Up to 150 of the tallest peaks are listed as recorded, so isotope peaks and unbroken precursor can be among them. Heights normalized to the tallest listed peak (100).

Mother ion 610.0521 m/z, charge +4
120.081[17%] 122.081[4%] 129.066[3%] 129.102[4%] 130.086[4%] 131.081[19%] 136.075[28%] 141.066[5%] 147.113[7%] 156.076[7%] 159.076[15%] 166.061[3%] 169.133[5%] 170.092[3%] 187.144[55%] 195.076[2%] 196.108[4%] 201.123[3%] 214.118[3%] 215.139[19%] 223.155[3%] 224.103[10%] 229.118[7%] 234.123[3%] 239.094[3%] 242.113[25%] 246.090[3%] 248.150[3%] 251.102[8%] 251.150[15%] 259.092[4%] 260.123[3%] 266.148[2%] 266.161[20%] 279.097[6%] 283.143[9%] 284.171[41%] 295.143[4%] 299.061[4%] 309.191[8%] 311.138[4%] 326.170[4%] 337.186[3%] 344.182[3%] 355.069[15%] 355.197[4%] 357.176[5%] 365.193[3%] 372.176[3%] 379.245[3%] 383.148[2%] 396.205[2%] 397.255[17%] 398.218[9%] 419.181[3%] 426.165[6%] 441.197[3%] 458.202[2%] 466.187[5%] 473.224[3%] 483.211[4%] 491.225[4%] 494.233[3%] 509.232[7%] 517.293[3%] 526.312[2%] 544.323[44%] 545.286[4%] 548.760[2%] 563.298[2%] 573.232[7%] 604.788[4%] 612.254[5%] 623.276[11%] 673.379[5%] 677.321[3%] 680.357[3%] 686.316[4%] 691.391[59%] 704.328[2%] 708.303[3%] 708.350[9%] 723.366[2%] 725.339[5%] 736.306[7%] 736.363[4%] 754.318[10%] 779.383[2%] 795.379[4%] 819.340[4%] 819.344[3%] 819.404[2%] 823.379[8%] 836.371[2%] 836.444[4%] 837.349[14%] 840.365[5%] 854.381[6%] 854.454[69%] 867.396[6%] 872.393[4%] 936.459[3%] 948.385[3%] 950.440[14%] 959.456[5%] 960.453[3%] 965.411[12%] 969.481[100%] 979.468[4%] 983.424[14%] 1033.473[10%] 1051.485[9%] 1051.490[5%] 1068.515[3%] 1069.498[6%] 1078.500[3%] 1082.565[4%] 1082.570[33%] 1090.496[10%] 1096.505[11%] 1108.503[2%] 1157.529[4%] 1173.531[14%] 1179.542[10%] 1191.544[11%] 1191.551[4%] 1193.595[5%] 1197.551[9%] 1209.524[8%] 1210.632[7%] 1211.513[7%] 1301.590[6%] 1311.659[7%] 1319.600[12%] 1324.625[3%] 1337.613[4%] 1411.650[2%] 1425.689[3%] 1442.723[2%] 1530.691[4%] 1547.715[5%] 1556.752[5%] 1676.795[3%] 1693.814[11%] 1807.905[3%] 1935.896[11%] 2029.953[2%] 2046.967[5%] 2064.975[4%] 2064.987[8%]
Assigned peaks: 120.081 is immonium F; 129.102 is y(1)-H2O; 130.086 is y(1)-NH3; 131.081 is a(2); 136.075 is immonium Y; 141.066 is b(2)-H2O; 147.113 is y(1); 159.076 is b(2); 187.144 is internal TL-CO; 201.123 is internal ID-CO; 215.139 is internal TL; 223.155 is internal IH-CO; 229.118 is internal ID; 242.113 is b(3)-H2O; 246.090 is internal NM; 251.102 is internal DY-CO; 251.150 is internal IH; 259.092 is internal EE; 260.123 is b(3); 266.161 is y(2)-H2O; 279.097 is internal DY; 283.143 is internal YF-CO; 284.171 is y(2); 295.143 is internal FF; 311.138 is internal YF; 326.170 is internal TLE-H2O; 344.182 is internal TLE; 355.197 is b(4)-H2O; 357.176 is internal QID; 365.193 is internal IHN; 372.176 is internal LEE; 379.245 is y(3)-H2O; 383.148 is internal HNM; 397.255 is y(3); 398.218 is internal FLH; 426.165 is internal DYF; 473.224 is internal TLEE; 494.233 is internal EIHN; 509.232 is internal EEIH; 526.312 is y(4)-H2O; 544.323 is y(4); 545.286 is internal FFLH; 573.232 is internal DYFF; 691.391 is y(5); 854.454 is y(6); 969.481 is y(7); 1068.515 is b(18)-H2O²⁺; 1082.565 is y(8); 1108.503 is b(10)-H2O; 1193.595 is y(9)-NH3; 1210.632 is y(9); 1311.659 is y(10); 1337.613 is b(12)-H2O; 1425.689 is y(11)-NH3; 1442.723 is y(11); 1556.752 is y(12); 1676.795 is y(13)-NH3; 1693.814 is y(13); 2046.967 is y(16)-H2O; 2064.987 is y(16)
Proposed peptide: GTTLEEIHNMTQIDYFFLHK (0.99)
Mass error: +0.4 ppm | Share of listed intensity explained: 59% | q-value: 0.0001 | Protein match: Carbamoyl phosphate synthase large chain (carB, P63739) | Species: Staphylococcus aureus | Neutral mass: 2436.179 Da

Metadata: Biological source: Staphylococcus aureus. Experimental condition: extract: insoluble protein fraction, trypsin digest. Protein cleavage by trypsin. Acquisition was done on Q Exactive.